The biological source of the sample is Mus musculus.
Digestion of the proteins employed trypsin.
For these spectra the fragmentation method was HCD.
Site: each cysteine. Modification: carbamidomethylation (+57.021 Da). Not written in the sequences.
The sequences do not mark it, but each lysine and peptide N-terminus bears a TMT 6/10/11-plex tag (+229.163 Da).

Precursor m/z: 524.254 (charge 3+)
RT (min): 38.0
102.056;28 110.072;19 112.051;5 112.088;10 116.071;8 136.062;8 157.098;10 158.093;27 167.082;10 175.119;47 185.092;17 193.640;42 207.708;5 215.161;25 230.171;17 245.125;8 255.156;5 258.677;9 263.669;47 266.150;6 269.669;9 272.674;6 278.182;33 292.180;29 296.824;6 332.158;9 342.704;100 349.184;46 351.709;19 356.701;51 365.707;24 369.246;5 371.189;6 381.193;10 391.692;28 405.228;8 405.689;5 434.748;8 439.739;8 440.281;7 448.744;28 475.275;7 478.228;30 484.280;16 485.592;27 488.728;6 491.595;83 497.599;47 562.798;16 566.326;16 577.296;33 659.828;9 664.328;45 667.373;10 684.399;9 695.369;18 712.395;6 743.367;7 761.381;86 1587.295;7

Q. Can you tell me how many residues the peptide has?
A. Residue count: 12.

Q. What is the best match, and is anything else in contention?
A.
1. RAS[Phospho]GEPSVESSR (confidence 99%)

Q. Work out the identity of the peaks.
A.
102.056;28[immonium E] 110.072;19[?] 112.051;5[?] 112.088;10[immonium R-NH3] 116.071;8[?] 136.062;8[?] 157.098;10[PS-CO internal] 158.093;27[y1-NH3] 167.082;10[PS-H2O internal] 175.119;47[y1] 185.092;17[PS internal] 193.640;42[b1++] 207.708;5[?] 215.161;25[?] 230.171;17[cleaved tag] 245.125;8[y2-NH3] 255.156;5[?] 258.677;9[?] 263.669;47[b3-H3PO4++] 266.150;6[?] 269.669;9[?] 272.674;6[?] 278.182;33[?] 292.180;29[b4-H3PO4++] 296.824;6[?] 332.158;9[y3-NH3] 342.704;100[?] 349.184;46[y3] 351.709;19[?] 356.701;51[b5-H3PO4++] 365.707;24[?] 369.246;5[?] 371.189;6[?] 381.193;10[y7++] 391.692;28[?] 405.228;8[b6-H3PO4++] 405.689;5[b5++] 434.748;8[?] 439.739;8[?] 440.281;7[b2-NH3] 448.744;28[b7-H3PO4++] 475.275;7[?] 478.228;30[y4] 484.280;16[?] 485.592;27[?] 488.728;6[b7-H2O++] 491.595;83[prec-H3PO4+++] 497.599;47[?] 562.798;16[b9-H3PO4++] 566.326;16[?] 577.296;33[y5] 659.828;9[?] 664.328;45[y6] 667.373;10[?] 684.399;9[?] 695.369;18[?] 712.395;6[b5-H3PO4] 743.367;7[y7-H2O] 761.381;86[y7] 1587.295;7[?]

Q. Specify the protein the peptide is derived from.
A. Dihydropyrimidinase-related protein 2 (Dpysl2, A0AAQ4VMY7), residues 84 to 95.

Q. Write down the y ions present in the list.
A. y1, y3, y4, y5, y6 and y7.

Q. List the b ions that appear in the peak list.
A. b1 and b5.